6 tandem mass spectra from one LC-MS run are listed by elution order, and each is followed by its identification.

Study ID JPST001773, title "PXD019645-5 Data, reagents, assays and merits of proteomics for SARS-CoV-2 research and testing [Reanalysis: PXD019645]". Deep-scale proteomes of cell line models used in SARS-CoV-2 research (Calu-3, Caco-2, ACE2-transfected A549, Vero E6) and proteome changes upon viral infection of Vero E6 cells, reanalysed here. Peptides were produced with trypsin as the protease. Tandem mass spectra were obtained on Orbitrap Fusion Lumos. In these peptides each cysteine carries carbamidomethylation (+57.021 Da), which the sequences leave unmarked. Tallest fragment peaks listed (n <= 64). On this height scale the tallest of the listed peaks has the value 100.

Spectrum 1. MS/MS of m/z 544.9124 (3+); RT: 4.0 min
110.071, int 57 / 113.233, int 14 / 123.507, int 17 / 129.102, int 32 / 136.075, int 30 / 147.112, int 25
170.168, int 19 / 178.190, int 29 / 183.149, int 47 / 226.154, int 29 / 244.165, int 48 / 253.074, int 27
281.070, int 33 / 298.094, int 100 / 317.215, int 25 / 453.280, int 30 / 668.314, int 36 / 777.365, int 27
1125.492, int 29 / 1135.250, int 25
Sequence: CHPLANYHYAGSDK, highly likely, 90%
Elemental formula: C71H101N21O22S
Order not fixed by the main ion series: C1-H2, P3-L4, A5-D13
What each peak is: 110.071 -> Imm-H, 129.102 -> y1-H2O, 136.075 -> Imm-Y, 147.112 -> y1, 298.094 -> b2, 668.314 -> y12²⁺, 1125.492 -> y10

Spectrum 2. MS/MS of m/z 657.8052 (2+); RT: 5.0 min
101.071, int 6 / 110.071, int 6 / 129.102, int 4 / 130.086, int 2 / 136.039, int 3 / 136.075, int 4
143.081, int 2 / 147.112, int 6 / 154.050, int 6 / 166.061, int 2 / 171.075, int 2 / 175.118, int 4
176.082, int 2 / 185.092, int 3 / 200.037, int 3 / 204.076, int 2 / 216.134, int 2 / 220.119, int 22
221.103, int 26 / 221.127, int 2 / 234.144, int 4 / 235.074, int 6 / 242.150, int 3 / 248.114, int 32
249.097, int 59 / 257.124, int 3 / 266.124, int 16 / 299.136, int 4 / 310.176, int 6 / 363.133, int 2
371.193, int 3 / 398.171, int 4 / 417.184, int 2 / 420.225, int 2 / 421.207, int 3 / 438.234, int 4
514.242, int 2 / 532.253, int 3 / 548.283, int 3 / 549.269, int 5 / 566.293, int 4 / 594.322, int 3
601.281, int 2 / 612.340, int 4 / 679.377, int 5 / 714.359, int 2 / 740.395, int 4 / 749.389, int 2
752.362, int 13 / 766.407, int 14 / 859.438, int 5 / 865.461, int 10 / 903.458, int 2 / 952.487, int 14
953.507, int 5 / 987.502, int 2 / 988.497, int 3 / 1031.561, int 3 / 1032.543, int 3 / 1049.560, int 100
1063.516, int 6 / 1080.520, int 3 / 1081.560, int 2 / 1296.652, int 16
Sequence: SM(+15.99)QSLGSCTISK, highly likely, 90%
Elemental formula: C51H91N15O21S2
Order not fixed by the main ion series: S1-M2, S4-L5, G6-I10
What each peak is: 101.071 -> Imm-Q, 129.102 -> y1-H2O, 130.086 -> y1-NH3, 147.112 -> y1, 171.075 -> b2-CH4SO, 216.134 -> y2-H2O, 234.144 -> y2, 235.074 -> b2, 299.136 -> b3-CH4SO, 363.133 -> b3, 532.253 -> y10-NH3²⁺, 752.362 -> y7, 952.487 -> y9, 1063.516 -> y10-NH3, 1080.520 -> y10

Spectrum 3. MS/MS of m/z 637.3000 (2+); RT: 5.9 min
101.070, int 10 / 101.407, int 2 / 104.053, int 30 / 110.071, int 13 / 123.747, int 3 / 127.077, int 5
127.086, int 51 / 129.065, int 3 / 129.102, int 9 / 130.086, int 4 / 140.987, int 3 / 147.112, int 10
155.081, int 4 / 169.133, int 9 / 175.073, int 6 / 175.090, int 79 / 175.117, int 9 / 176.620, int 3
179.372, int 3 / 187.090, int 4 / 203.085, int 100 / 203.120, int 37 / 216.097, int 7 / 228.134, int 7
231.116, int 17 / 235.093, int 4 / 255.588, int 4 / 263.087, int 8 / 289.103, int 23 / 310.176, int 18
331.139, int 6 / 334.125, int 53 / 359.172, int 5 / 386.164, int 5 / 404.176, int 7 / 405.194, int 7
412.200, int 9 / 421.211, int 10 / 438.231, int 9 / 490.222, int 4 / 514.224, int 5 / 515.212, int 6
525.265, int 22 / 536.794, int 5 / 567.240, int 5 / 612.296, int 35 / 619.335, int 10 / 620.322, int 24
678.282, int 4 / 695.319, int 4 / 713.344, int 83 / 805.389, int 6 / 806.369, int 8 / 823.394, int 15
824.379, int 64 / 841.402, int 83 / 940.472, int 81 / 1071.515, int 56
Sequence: AMMVQTSSQYK, almost certain, 99%
Elemental formula: C53H88N14O18S2
Order not fixed by the main ion series: A1-M2
What each peak is: 101.070 -> Imm-Q, 104.053 -> Imm-M, 129.102 -> y1-H2O, 130.086 -> y1-NH3, 147.112 -> y1, 175.090 -> a2, 203.085 -> b2, 203.120 -> internal MV-CO, 216.097 -> internal SQ, 228.134 -> internal VQ, 231.116 -> internal MV, 235.093 -> internal MM-CO, 263.087 -> internal MM, 310.176 -> y2, 334.125 -> b3, 359.172 -> internal MVQ, 404.176 -> internal QTSS, 412.200 -> y7-H2O²⁺, 421.211 -> y7²⁺, 438.231 -> y3, 525.265 -> y4, 612.296 -> y5, 713.344 -> y6, 823.394 -> y7-H2O, 824.379 -> y7-NH3, 841.402 -> y7, 940.472 -> y8, 1071.515 -> y9

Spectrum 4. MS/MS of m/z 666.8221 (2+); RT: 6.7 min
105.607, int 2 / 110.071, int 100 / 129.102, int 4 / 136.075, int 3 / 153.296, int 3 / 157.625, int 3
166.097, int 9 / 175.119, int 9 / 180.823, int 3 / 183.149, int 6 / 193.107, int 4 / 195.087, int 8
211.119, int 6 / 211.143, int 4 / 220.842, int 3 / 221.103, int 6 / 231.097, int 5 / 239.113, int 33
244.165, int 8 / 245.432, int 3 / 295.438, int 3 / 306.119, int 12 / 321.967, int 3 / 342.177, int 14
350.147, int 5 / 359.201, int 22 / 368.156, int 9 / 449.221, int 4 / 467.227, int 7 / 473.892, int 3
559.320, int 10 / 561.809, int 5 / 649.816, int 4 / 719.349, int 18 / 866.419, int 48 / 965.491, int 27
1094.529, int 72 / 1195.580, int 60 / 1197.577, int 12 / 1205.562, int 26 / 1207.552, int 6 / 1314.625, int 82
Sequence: HTEVFCSIPSR, almost certain, 99%
Elemental formula: C57H89N17O18S
Order not fixed by the main ion series: S7-I8, P9-S10
What each peak is: 110.071 -> Imm-H, 175.119 -> y1, 183.149 -> internal IP-CO, 211.119 -> a2, 211.143 -> internal IP, 221.103 -> b2-H2O, 231.097 -> internal TE, 239.113 -> b2, 342.177 -> y3-NH3, 350.147 -> b3-H2O, 359.201 -> y3, 368.156 -> b3, 467.227 -> b4, 559.320 -> y5, 719.349 -> y6, 866.419 -> y7, 965.491 -> y8, 1094.529 -> y9, 1195.580 -> y10

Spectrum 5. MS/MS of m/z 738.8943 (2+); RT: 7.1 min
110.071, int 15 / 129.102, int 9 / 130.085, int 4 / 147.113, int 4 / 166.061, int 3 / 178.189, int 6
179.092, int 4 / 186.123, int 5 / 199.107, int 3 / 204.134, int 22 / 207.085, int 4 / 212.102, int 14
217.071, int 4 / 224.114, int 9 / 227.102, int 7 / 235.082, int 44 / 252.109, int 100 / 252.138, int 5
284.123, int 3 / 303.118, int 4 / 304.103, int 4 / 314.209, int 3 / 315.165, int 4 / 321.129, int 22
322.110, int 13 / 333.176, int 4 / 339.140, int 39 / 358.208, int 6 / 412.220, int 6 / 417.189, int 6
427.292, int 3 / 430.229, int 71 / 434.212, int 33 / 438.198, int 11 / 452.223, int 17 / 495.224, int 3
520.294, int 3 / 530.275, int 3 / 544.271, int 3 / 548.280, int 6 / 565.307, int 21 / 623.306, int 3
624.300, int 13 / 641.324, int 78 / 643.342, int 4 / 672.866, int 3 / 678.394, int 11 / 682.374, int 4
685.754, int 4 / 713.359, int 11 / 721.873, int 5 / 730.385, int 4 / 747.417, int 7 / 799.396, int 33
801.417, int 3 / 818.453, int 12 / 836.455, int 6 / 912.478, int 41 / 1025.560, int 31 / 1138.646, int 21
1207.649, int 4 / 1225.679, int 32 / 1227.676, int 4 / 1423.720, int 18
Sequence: NHSIILSAPNPEGK, almost certain, 99%
Elemental formula: C64H105N19O21
Order not fixed by the main ion series: N1-H2, S7-A8
What each peak is: 110.071 -> Imm-H, 129.102 -> y1-H2O, 130.085 -> y1-NH3, 147.113 -> y1, 186.123 -> y2-H2O, 199.107 -> internal PE-CO, 204.134 -> y2, 212.102 -> internal PN, 224.114 -> a2, 227.102 -> internal PE, 235.082 -> b2-NH3, 252.109 -> b2, 284.123 -> internal PEG, 314.209 -> internal SII, 315.165 -> y3-H2O, 321.129 -> b3-H2O, 322.110 -> b3-NH3, 333.176 -> y3, 339.140 -> b3, 412.220 -> y4-H2O, 427.292 -> internal SIIL, 430.229 -> y4, 434.212 -> b4-H2O, 438.198 -> internal PNPE, 452.223 -> b4, 544.271 -> y5, 548.280 -> b5-NH3, 565.307 -> b5, 624.300 -> y6-NH3, 641.324 -> y6, 672.866 -> y13-H2O²⁺, 678.394 -> b6, 730.385 -> prec-NH3²⁺, 747.417 -> b7-H2O, 799.396 -> y8, 818.453 -> b8-H2O, 836.455 -> b8, 912.478 -> y9, 1025.560 -> y10, 1138.646 -> y11, 1225.679 -> y12

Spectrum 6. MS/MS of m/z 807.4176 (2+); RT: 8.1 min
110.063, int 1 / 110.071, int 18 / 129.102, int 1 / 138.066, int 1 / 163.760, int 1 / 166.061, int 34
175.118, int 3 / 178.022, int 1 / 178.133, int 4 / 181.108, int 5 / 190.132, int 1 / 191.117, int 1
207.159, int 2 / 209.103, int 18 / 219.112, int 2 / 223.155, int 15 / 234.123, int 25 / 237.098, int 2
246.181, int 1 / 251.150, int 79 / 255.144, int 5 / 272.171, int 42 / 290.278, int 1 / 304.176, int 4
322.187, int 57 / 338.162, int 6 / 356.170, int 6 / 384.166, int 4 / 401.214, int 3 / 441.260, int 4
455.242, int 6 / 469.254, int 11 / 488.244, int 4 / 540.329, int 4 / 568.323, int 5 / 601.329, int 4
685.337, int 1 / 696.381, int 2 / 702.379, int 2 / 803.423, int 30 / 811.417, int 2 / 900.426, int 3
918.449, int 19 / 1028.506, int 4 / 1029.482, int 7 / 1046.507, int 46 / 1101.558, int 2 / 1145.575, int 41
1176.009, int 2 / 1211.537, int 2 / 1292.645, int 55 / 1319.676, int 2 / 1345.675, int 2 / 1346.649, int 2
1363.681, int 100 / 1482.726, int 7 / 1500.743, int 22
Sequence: IHAFVQDTTLSEPR, almost certain, 99%
Elemental formula: C71H112N20O23
Order not fixed by the main ion series: none
What each peak is: 110.071 -> Imm-H, 175.118 -> y1, 181.108 -> internal HA-CO, 191.117 -> internal AF-CO, 209.103 -> internal HA, 219.112 -> internal AF, 223.155 -> a2, 251.150 -> b2, 255.144 -> y2-NH3, 272.171 -> y2, 304.176 -> b3-H2O, 322.187 -> b3, 356.170 -> internal HAF, 401.214 -> y3, 441.260 -> a4, 455.242 -> internal HAFV, 469.254 -> b4, 488.244 -> y4, 540.329 -> a5, 568.323 -> b5, 601.329 -> y5, 696.381 -> b6, 702.379 -> y6, 803.423 -> y7, 918.449 -> y8, 1028.506 -> y9-H2O, 1029.482 -> y9-NH3, 1046.507 -> y9, 1145.575 -> y10, 1292.645 -> y11, 1345.675 -> y12-H2O, 1346.649 -> y12-NH3, 1363.681 -> y12, 1482.726 -> y13-H2O, 1500.743 -> y13